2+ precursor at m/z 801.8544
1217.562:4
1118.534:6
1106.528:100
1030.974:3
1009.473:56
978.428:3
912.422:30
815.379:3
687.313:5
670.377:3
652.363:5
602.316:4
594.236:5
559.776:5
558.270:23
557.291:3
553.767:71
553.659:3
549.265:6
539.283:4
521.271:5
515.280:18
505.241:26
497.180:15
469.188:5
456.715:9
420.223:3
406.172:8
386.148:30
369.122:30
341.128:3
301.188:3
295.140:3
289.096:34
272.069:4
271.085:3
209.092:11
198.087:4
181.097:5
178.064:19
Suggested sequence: [-17.0265]-QPC[+57.0215]QPPPQEPC[+57.0215]GPK - 0.99
Mods: cyclisation to pyroglutamate on the N-terminus, carbamidomethylation on C3 and carbamidomethylation on C11; Chemical formula: C68H103N19O22S2; Monoisotopic mass: 1601.6966 Da; Error: -1.5 ppm; Intensity explained: 82%; Observed mass: 1601.694 Da; Order not fixed by the main ion series: Q1-P2, P7-Q8, P10-C11, G12-K14
Peaks accounted for:
y10 1106.528
y10(2+) 553.767
y9 1009.473
int(C[+57.0215]Q) 289.096
b3 369.122
y8 912.422
int(PC[+57.0215]Q) 386.148
y9(2+) 505.241
y5 558.270
b4 497.180
b2 209.092
y8(2+) 456.715
int(PPPQE) 549.265
b5 594.236
y6 687.313
a2 181.097
a4 469.188
y11-NH3 1217.562
a3 341.128
int(QPPP) 420.223
y3 301.188

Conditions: Sample from Cricetulus griseus. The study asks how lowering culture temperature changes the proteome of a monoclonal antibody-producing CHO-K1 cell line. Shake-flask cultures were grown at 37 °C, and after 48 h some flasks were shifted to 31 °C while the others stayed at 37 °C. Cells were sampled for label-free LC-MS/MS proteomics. Experimental condition: strain: CHO-K1 (monoclonal antibody producing); material: cells; medium: SFM-II; treatment: 37 °C (no shift). Digest: trypsin. Instrument: Orbitrap Eclipse (fragmentation by HCD).